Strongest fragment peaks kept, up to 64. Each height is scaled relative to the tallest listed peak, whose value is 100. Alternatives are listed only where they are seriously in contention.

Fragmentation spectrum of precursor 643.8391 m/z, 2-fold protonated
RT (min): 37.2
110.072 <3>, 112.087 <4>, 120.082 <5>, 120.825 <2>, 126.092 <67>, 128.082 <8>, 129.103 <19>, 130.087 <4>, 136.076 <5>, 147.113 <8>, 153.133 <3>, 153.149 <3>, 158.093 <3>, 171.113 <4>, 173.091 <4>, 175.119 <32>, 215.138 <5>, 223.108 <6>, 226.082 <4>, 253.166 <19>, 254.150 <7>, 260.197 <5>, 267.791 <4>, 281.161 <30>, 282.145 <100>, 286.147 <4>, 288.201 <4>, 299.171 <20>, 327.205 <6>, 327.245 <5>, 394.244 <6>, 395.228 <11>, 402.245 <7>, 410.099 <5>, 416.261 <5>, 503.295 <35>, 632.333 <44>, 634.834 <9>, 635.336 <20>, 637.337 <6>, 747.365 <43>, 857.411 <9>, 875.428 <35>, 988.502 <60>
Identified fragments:
ion	m/z
y1	175.119
y2	288.201
y3	402.245
y4	503.295
y5	632.333
y6	747.365
y7	875.428
y8	988.502
b2	299.171
y1-NH3	158.093
y7-H2O	857.411
b2-H2O	281.161
b2-NH3	282.145
b3-H2O	394.244
b3-NH3	395.228
b5-H2O	637.337
prec-H2O++	634.834
prec-NH3++	635.336
imm R-NH3	112.087
Possible identities:
#1 (+42.01)-QKLQDETNLR [98%]
Mods: acetylation on the N-terminus
Chemical formula: C53H91N17O20
Monoisotopic mass: 1285.6626 Da
Error: +0.8 ppm
Intensity explained: 69%
Bond coverage: 8 of 9
Source protein: Glial fibrillary acidic protein (GFAP, P14136)
Position in protein: 153-162
Organism: Homo sapiens
Measured neutral mass: 1285.664 Da
Residues the ladder does not order: Q1-K2

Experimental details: The origin of the sample is Homo sapiens. The proteins were cleaved with trypsin. Precursors were fragmented using HCD.